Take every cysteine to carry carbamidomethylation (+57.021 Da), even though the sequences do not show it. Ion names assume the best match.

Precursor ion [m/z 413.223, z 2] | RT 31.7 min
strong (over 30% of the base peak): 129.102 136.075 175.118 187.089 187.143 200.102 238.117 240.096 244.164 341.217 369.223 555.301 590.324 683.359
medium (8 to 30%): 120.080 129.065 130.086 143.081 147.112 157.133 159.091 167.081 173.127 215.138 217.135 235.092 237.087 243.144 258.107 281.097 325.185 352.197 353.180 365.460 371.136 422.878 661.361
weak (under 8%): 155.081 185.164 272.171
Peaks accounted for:
175.118,y1
272.171,y2
369.223,y3
555.301,y4
683.359,y6
143.081,b2
200.102,b3
352.197,y3-NH3
159.091,immonium W
Top candidate: AAGAWPPR (confidence 0.99)
Chemical formula: C38H56N12O9 | Calculated mass: 824.4293 Da | Matched intensity: 28% | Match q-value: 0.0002 | From protein: Serine/threonine-protein kinase Nek9 (Nek9, Q8K1R7) | Protein positions: 871-878 | Observed mass: 824.431 Da | Residues whose order the peaks leave open: none

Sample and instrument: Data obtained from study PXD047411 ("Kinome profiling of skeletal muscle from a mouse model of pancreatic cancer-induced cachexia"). In terms of species, the sample is from Mus musculus. Sample conditions: strain: C57BL/6J; material: quadriceps muscle; extract: multiplexed kinase inhibitor bead enrichment. Protein digestion was performed with trypsin. Spectra from Q Exactive HF, fragmentation method HCD.